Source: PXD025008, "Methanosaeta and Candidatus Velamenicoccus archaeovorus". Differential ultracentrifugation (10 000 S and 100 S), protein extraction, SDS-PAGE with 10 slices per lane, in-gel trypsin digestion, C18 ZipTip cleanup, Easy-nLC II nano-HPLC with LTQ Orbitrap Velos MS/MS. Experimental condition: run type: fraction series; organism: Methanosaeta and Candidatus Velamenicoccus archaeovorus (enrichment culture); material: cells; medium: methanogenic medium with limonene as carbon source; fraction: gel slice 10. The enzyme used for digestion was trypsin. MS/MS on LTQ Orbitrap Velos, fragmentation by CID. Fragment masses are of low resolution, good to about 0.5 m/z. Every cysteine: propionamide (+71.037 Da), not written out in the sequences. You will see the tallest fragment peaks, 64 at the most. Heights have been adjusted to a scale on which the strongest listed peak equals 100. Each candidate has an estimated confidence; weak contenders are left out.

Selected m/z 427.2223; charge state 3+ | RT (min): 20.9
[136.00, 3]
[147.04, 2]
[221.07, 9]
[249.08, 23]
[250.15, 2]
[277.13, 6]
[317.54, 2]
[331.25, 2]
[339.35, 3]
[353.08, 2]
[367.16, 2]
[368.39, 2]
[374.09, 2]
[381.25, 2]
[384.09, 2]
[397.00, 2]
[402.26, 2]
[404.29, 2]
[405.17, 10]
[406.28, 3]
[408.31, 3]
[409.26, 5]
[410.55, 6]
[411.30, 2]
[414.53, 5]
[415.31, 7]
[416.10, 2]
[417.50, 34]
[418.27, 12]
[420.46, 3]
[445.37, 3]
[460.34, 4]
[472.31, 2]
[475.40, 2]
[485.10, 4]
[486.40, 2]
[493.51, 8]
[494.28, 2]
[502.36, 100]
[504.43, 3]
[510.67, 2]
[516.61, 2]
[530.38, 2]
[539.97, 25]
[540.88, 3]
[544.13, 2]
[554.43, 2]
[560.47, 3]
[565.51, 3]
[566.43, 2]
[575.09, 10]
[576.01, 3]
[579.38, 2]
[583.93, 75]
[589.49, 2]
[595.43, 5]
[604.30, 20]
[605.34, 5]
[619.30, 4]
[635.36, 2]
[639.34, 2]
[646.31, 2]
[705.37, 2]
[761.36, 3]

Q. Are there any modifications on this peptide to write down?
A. Negative.

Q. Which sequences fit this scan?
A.
- LYNKDADEALK (confidence 0.99)

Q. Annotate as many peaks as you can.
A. 502.36: y9^2+, 583.93: y10^2+, 249.08: a2, 575.09: y5 or y10-H2O^2+, 493.51: y9-H2O^2+, 277.13: b2, 460.34: y4, 136.00: immonium Y, 445.37: y8^2+, 761.36: y7, 331.25: y3, 646.31: y6, 381.25: y7^2+

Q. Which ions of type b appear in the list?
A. b2.